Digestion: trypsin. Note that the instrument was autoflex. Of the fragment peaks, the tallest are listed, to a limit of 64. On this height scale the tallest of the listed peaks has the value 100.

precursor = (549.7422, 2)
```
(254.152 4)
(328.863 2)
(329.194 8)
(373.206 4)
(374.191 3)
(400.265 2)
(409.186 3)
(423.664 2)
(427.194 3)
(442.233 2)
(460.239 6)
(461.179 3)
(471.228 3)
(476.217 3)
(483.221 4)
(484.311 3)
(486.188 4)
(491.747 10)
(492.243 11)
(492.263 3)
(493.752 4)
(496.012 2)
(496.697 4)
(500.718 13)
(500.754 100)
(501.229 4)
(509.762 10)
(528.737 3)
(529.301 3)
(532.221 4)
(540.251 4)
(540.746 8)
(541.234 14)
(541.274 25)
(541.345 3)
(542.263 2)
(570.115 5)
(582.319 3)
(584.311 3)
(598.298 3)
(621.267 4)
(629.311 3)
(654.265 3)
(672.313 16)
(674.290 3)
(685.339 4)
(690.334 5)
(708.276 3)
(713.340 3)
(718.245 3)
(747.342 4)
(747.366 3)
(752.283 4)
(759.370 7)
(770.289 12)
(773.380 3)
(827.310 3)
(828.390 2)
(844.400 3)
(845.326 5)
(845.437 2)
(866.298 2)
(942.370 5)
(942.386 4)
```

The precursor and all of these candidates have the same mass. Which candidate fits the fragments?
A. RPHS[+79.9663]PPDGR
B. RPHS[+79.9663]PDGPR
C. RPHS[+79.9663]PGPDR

RPHS[+79.9663]PDGPR, labeled B.

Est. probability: 99%
Assigned peaks: 329.194 y3+, 373.206 b3-H2O+, 374.191 b3-NH3+, 427.194 y4-NH3+, 460.239 b4-H3PO4+, 500.754 parent-H3PO4++, 540.746 parent-H2O++, 541.234 parent-NH3++, 541.274 y5+, 672.313 b6-H3PO4+, 708.276 y6+, 747.342 y7-H3PO4+, 752.283 b6-H2O+, 770.289 b6+, 827.310 b7+, 844.400 y8-H3PO4+, 845.326 y7+, 942.386 y8+